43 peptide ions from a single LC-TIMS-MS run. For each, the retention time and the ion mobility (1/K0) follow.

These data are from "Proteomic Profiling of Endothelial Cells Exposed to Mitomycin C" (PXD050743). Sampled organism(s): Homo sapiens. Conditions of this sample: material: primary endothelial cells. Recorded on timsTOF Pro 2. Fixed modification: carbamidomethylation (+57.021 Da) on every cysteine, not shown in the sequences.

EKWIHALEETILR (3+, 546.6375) RT 46.9 min; 1/K0 = 0.791
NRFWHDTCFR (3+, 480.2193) RT 16.9 min; 1/K0 = 0.766
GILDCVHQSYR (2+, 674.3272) RT 21.8 min; 1/K0 = 1.004
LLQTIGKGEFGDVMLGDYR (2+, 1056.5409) RT 46.3 min; 1/K0 = 1.273
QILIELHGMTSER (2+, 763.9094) RT 32.3 min; 1/K0 = 1.054
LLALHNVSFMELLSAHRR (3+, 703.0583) RT 48.8 min; 1/K0 = 0.969
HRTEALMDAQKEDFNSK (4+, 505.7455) RT 11.5 min; 1/K0 = 0.841
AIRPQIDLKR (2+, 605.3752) RT 14.4 min; 1/K0 = 0.938
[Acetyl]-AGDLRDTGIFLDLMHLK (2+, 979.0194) RT 53.7 min; 1/K0 = 1.262
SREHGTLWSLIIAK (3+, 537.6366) RT 41.5 min; 1/K0 = 0.796
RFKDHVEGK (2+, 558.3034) RT 5.3 min; 1/K0 = 0.881
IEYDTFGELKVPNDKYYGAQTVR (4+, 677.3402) RT 36.5 min; 1/K0 = 0.940
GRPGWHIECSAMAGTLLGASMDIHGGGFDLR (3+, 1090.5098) RT 52.7 min; 1/K0 = 1.292
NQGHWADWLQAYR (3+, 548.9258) RT 39.2 min; 1/K0 = 0.809
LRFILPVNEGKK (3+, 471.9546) RT 28.6 min; 1/K0 = 0.768
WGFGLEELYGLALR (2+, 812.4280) RT 62.2 min; 1/K0 = 1.086
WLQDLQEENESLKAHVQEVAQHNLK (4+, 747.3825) RT 41.4 min; 1/K0 = 0.971
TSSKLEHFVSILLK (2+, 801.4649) RT 45.8 min; 1/K0 = 1.127
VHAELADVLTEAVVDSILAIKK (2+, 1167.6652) RT 63.4 min; 1/K0 = 1.445
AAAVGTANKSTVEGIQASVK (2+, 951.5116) RT 17.5 min; 1/K0 = 1.198
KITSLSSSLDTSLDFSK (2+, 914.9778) RT 47.2 min; 1/K0 = 1.139
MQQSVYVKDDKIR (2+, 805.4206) RT 11.5 min; 1/K0 = 1.081
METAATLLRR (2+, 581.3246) RT 19.0 min; 1/K0 = 0.936
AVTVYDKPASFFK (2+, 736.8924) RT 30.3 min; 1/K0 = 1.046
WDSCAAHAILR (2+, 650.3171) RT 21.6 min; 1/K0 = 1.011
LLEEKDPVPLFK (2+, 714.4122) RT 36.1 min; 1/K0 = 1.007
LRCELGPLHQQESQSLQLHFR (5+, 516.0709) RT 29.6 min; 1/K0 = 0.861
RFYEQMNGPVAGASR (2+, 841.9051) RT 16.9 min; 1/K0 = 1.069
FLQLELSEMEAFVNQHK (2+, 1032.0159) RT 58.2 min; 1/K0 = 1.295
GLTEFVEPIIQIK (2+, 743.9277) RT 56.1 min; 1/K0 = 1.047
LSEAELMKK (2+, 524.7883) RT 13.2 min; 1/K0 = 0.894
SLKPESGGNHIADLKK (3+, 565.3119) RT 9.6 min; 1/K0 = 0.878
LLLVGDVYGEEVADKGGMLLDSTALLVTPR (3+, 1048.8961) RT 61.6 min; 1/K0 = 1.332
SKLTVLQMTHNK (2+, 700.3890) RT 14.5 min; 1/K0 = 1.030
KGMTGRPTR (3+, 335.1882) RT 2.6 min; 1/K0 = 0.712
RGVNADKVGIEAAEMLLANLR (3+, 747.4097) RT 58.6 min; 1/K0 = 1.031
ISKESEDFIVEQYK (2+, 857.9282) RT 23.6 min; 1/K0 = 1.095
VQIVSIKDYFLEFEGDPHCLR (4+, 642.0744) RT 54.7 min; 1/K0 = 0.931
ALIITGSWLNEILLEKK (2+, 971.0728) RT 60.2 min; 1/K0 = 1.248
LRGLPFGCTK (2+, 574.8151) RT 22.4 min; 1/K0 = 0.913
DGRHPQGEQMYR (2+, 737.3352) RT 7.0 min; 1/K0 = 0.974
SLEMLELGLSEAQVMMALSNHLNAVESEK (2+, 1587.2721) RT 63.1 min; 1/K0 = 1.541
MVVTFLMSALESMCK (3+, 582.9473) RT 63.3 min; 1/K0 = 0.889